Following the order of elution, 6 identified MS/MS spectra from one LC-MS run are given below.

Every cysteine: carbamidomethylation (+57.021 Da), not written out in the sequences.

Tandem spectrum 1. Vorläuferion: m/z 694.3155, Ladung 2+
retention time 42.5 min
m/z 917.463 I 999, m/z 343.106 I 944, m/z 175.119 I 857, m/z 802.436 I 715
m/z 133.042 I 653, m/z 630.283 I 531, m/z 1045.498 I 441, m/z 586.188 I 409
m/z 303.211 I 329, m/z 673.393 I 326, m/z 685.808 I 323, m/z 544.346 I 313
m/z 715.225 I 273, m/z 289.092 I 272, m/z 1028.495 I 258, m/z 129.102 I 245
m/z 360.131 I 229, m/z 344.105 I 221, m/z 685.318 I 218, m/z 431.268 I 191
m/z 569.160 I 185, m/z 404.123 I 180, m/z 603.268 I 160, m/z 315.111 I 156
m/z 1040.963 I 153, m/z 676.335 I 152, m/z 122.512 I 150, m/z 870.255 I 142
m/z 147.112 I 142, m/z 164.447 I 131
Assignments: immonium C(cam) at 133.042, y1 at 175.119, CQ internal at 289.092, y2 at 303.211, a3 at 315.111, b3 at 343.106, ACQ internal at 360.131, CQD internal at 404.123, y3 at 431.268, y4 at 544.346, b5-NH3 at 569.160, b5 at 586.188, y10-NH3++ at 630.283, y5 at 673.393, b6 at 715.225, y6 at 802.436, y7 at 917.463, y8-NH3 at 1028.495
Putative IDs: {"[Gln->pyro-Glu]-QACQDEELQKR": "near certain, 99%"}
Chemical formula: C55H90N18O22S
Calculated monoisotopic mass: 1386.6198 Da

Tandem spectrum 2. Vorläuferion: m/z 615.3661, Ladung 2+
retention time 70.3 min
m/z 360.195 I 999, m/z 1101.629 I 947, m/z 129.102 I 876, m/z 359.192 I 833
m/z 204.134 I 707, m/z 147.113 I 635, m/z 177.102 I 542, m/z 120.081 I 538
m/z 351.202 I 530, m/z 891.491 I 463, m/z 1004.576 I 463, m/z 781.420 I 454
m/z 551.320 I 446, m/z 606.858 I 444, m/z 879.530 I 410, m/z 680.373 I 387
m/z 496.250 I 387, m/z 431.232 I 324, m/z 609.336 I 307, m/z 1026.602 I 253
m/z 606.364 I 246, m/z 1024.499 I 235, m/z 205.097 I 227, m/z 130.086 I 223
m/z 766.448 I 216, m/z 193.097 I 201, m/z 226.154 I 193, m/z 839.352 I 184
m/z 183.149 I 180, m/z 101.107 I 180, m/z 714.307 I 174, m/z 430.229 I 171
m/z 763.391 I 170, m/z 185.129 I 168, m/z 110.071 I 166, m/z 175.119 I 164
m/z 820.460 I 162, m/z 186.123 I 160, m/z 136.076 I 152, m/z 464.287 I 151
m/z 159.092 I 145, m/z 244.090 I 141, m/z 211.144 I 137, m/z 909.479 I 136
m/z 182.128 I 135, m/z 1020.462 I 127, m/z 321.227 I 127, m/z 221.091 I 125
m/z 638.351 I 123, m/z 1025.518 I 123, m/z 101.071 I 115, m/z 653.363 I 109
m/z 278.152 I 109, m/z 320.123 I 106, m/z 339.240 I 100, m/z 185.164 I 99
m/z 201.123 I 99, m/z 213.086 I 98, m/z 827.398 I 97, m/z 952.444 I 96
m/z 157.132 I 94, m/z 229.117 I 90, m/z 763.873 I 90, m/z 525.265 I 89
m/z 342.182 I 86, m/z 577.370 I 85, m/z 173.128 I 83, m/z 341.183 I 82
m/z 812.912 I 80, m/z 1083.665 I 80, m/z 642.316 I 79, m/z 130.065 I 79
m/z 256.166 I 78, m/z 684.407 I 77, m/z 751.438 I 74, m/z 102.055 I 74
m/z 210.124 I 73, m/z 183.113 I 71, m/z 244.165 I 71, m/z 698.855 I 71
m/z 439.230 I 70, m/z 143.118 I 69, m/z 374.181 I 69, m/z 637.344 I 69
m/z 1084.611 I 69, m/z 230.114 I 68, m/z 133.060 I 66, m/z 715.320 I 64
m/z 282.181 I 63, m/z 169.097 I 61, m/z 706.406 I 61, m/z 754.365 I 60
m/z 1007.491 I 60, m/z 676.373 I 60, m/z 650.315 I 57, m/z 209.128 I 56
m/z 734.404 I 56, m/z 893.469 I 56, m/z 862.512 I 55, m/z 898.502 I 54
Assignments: a1 at 101.107, immonium E at 102.055, immonium F at 120.081, y1-H2O at 129.102, y1-NH3 at 130.086, y1 at 147.113, y2-H2O at 186.123, y2 at 204.134, b2-NH3 at 209.128, b2 at 226.154, PLA internal at 282.181, b3-H2O at 321.227, b3 at 339.240, y3 at 351.202, y4 at 464.287, PLANE internal at 525.265, y10++ at 551.320, y5 at 577.370, precursor-H2O++ at 606.364, precursor-NH3++ at 606.858, PLANEI internal at 638.351, b6 at 653.363, y6 at 706.406, b7 at 766.448, y7 at 820.460, b8-NH3 at 862.512, b8 at 879.530, y8 at 891.491, y9 at 1004.576, b9 at 1026.602, y10-NH3 at 1084.611, y10 at 1101.629
Putative IDs: {"KPLANEILFGK": "near certain, 99%"}
Chemical formula: C58H96N14O15
Calculated monoisotopic mass: 1228.7180 Da

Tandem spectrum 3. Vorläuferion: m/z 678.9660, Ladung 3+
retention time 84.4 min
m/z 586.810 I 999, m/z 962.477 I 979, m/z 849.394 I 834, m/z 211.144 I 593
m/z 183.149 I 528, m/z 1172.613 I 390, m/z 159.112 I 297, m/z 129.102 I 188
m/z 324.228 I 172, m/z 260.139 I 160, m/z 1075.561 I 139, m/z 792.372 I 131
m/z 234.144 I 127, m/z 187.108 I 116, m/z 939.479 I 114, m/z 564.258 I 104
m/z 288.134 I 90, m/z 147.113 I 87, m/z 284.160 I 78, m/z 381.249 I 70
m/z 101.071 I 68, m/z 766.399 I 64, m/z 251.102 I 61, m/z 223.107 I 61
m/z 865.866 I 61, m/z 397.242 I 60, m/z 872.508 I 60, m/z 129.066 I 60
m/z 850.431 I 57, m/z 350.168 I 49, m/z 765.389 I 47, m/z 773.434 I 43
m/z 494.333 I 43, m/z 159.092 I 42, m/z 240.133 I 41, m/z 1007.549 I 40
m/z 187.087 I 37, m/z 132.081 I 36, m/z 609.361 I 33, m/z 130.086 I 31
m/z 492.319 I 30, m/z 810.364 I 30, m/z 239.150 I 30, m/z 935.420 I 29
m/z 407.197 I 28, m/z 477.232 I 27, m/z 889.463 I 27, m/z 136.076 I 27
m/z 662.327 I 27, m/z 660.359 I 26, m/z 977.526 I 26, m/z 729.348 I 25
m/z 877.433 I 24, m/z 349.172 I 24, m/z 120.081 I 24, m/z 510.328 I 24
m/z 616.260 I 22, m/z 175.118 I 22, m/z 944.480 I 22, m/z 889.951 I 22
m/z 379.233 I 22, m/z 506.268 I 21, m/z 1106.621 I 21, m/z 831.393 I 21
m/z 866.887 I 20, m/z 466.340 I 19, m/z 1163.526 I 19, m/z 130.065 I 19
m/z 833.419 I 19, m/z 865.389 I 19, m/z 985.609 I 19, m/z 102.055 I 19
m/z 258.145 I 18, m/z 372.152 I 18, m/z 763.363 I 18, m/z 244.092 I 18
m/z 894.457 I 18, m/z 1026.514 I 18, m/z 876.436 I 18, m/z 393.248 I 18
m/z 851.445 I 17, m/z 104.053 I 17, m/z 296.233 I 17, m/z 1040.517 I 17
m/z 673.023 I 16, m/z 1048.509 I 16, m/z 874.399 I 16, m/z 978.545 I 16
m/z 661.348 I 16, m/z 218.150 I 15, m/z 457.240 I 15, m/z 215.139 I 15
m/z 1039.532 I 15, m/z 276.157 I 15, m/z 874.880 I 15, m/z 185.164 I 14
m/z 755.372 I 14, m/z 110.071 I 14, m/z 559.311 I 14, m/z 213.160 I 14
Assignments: immonium Q at 101.071, immonium E at 102.055, immonium M at 104.053, immonium H at 110.071, immonium F at 120.081, y1-H2O at 129.102, y1-NH3 at 130.086, y1 at 147.113, immonium W at 159.092, y2-H2O at 258.145, a2 at 260.139, y2 at 276.157, b2 at 288.134, y3 at 407.197, y4 at 506.268, y6 at 763.363, y14++ at 810.364, y15-H2O++ at 865.389, y15-NH3++ at 865.866, y15++ at 874.399, y8 at 935.420, y9 at 1048.509, y10 at 1163.526
Putative IDs: {"TWQFGDHDLGDEQVMEK": "very likely, 90%"}
Chemical formula: C88H127N23O31S
Calculated monoisotopic mass: 2033.8789 Da
Protein match: Oxidoreductase (RL0824, Q1ML35)
Protein's organism: Rhizobium johnstonii
Likely also present: SVPIIGIDSGADSK, charge 2, m/z 679.86; its peaks: b2 at 187.108, y2 at 234.144, b3 at 284.160, y3 at 349.172, y5 at 477.232, b5 at 510.328

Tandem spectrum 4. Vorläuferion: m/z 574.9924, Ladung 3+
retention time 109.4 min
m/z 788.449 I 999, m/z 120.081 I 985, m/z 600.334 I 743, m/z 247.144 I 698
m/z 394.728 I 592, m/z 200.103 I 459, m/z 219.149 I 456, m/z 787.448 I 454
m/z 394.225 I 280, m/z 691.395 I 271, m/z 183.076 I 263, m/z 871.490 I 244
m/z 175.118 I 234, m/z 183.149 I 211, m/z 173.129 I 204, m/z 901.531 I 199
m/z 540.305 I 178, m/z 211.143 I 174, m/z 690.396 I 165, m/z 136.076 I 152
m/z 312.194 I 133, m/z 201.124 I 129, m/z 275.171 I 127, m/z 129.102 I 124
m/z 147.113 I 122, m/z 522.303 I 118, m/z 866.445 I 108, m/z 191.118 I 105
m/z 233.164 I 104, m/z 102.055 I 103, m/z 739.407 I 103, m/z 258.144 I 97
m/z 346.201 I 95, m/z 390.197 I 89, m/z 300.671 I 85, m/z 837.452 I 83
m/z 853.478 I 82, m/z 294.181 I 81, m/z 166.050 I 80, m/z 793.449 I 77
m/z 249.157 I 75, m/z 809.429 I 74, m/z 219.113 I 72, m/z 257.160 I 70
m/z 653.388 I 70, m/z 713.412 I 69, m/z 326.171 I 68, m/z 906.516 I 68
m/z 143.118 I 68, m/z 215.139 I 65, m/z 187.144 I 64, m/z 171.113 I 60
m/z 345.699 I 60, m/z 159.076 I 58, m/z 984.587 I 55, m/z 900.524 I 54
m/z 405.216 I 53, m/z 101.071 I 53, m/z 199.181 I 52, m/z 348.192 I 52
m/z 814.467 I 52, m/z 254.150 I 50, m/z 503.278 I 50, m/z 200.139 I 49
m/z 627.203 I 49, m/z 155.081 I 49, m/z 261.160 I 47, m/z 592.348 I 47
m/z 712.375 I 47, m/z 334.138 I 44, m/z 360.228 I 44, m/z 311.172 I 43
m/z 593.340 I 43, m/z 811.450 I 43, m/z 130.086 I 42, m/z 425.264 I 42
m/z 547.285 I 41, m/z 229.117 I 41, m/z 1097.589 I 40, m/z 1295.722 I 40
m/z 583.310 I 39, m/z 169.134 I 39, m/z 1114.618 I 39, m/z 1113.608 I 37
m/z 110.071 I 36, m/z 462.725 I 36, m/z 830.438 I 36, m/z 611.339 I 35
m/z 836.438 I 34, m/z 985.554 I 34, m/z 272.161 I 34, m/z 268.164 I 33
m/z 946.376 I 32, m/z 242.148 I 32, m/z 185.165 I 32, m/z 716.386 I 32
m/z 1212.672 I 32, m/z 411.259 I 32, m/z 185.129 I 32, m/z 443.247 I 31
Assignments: immonium Q at 101.071, immonium E at 102.055, y1-H2O at 129.102, y1-NH3 at 130.086, y1 at 147.113, b2-NH3 at 183.076, b2 at 200.103, LGT-H2O internal at 254.150, y2-H2O at 257.160, y2-NH3 at 258.144, LGT internal at 272.161, y2 at 275.171, PLT-H2O internal at 294.181, y5++ at 300.671, PLT internal at 312.194, PID internal at 326.171, y3 at 390.197, PLTV internal at 411.259, LTVE internal at 443.247, y4 at 503.278, PLTVE internal at 540.305, y5-NH3 at 583.310, b6-H2O at 592.348, b6-NH3 at 593.340, y5 at 600.334, PLTVEL internal at 653.388, y6 at 713.412, b7 at 739.407, y7 at 814.467, y8-H2O at 853.478, y8 at 871.490, y9 at 984.587, y10 at 1113.608, y10 isotope at 1114.618, y11 at 1212.672, y12-H2O at 1295.722
Putative IDs: {"AQPLTVELGTLPIDQK": "near certain, 99%"}
Chemical formula: C77H131N19O25
Calculated monoisotopic mass: 1721.9564 Da
Likely also present: FVIPPFTAVR, charge 2, m/z 573.84; its peaks: y1 at 175.118, b2 at 247.144, b3 at 360.228, y6 at 690.396, y7 at 787.448, y8 at 900.524

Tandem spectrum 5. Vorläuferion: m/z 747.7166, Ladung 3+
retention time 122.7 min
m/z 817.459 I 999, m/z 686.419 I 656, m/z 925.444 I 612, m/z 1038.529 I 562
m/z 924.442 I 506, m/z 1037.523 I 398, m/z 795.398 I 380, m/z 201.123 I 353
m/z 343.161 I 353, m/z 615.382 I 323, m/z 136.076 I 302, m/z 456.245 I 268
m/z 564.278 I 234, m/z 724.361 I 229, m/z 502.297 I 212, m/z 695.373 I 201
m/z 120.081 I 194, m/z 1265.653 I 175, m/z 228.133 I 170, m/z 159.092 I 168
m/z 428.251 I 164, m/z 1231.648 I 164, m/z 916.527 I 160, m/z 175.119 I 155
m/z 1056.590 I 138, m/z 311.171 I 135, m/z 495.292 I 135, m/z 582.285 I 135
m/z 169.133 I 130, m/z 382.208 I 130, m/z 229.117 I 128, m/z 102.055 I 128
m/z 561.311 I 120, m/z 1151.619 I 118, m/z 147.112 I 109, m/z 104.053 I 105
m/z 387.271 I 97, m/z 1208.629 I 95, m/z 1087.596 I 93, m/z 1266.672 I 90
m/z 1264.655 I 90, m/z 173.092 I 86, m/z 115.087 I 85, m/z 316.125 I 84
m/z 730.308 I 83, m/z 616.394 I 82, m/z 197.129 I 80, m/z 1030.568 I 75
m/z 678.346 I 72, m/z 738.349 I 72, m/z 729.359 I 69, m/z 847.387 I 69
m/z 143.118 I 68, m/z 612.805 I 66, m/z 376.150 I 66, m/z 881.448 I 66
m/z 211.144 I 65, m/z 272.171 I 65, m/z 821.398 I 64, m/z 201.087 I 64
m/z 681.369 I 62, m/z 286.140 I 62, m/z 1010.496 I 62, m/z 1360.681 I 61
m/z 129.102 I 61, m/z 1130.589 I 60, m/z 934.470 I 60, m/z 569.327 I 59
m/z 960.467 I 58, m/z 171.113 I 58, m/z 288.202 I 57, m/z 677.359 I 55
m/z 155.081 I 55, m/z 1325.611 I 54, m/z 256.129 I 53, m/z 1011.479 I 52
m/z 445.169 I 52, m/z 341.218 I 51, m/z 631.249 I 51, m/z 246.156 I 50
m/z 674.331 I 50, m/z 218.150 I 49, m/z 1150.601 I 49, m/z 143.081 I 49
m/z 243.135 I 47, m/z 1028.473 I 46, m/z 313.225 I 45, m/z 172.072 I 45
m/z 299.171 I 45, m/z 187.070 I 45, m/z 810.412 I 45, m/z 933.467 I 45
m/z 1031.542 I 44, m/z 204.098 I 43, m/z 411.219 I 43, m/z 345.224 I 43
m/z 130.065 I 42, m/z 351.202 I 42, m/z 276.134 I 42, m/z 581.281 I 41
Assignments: a1 at 102.055, immonium M at 104.053, immonium W at 159.092, a2 at 173.092, y1 at 175.119, b2 at 201.087, y2 at 288.202, NAI internal at 299.171, PVN internal at 311.171, GSGN internal at 316.125, APVN internal at 382.208, y3 at 387.271, PVNAI internal at 495.292, y4 at 502.297, b6-H2O at 564.278, b6 at 582.285, y5 at 615.382, b7-H2O at 677.359, b7-NH3 at 678.346, PVNAIW internal at 681.369, y6 at 686.419, b7 at 695.373, y7 at 817.459, b8 at 881.448, y8 at 916.527, b9 at 1010.496, y9 at 1030.568, y10 at 1087.596, y12 at 1231.648, b13 at 1325.611, y13 at 1360.681
Putative IDs: {"EAPVNAIWEGSGNVMALDVLR": "near certain, 99%"}
Chemical formula: C98H157N27O31S
Calculated monoisotopic mass: 2240.1260 Da
Likely also present: DLGGLLEAYSEVAR, charge 2, m/z 746.89; its peaks: b2 at 229.117, y2 at 246.156, b3 at 286.140, b4 at 343.161, y3 at 345.224, b5 at 456.245, b6 at 569.327, y6 at 724.361, y7 at 795.398, y8 at 924.442, y9 at 1037.523, y12 at 1264.655

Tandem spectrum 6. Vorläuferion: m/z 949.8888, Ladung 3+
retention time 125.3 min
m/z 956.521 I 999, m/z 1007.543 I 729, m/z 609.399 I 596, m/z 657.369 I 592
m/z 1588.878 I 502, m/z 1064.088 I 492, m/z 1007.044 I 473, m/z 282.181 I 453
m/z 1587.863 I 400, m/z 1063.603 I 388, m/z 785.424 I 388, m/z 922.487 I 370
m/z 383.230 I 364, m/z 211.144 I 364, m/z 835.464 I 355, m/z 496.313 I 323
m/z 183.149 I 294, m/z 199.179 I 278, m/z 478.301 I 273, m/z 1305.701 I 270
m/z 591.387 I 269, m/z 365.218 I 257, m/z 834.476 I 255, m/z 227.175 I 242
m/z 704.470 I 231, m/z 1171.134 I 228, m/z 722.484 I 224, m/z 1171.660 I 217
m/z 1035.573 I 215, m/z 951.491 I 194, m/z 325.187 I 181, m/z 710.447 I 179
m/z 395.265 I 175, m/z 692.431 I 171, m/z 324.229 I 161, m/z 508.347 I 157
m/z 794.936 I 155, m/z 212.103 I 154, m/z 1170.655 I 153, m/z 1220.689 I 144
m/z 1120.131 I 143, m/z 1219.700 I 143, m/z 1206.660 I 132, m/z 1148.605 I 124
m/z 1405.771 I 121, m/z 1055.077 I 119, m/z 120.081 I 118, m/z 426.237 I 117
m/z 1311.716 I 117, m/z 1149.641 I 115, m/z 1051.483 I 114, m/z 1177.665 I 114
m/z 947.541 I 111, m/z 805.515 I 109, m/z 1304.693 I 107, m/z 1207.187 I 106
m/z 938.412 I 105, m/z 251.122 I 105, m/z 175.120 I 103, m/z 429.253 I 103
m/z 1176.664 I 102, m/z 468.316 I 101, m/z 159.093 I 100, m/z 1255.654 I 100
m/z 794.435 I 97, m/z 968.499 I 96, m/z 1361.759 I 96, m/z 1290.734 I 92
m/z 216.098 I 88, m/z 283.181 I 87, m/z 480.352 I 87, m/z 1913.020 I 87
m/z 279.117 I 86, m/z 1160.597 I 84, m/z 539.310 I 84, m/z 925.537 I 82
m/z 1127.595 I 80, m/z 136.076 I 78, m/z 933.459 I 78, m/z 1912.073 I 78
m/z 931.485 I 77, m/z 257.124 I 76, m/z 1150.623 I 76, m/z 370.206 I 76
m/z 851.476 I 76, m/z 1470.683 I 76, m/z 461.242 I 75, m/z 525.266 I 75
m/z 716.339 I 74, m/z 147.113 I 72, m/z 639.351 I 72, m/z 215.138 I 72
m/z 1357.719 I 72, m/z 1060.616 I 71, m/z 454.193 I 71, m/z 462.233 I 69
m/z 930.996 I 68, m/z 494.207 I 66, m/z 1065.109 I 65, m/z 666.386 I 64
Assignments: y1 at 175.120, a2 at 199.179, b2 at 227.175, PLA internal at 282.181, b3 at 324.229, PNL internal at 325.187, PLAT internal at 383.230, LPLA internal at 395.265, LTPN internal at 426.237, y4 at 461.242, a5 at 480.352, PLATL internal at 496.313, b5 at 508.347, b6-H2O at 591.387, b6 at 609.399, y6-H2O at 639.351, y6 at 657.369, b7-H2O at 704.470, b7 at 722.484, y7 at 785.424, y15++ at 794.435, y15++ isotope at 794.936, y8 at 922.487, y18++ at 956.521, y19++ at 1007.044, y19++ isotope at 1007.543, y9 at 1035.573, y20-NH3++ at 1055.077, y20++ at 1063.603, y21++ at 1120.131, y22++ at 1170.655, y11 at 1219.700, y12 at 1290.734, y13 at 1361.759, y15 at 1587.863, y15 isotope at 1588.878, y18 at 1912.073
Putative IDs: {"LLPLATLLTPNLPEAAALLHQPVATNR": "near certain, 99%"}
Chemical formula: C130H219N35O36
Calculated monoisotopic mass: 2846.6382 Da

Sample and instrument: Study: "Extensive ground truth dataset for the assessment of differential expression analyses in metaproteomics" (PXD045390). Protease for the digest: trypsin. Precursors were fragmented using HCD; instrument: Orbitrap Exploris 480.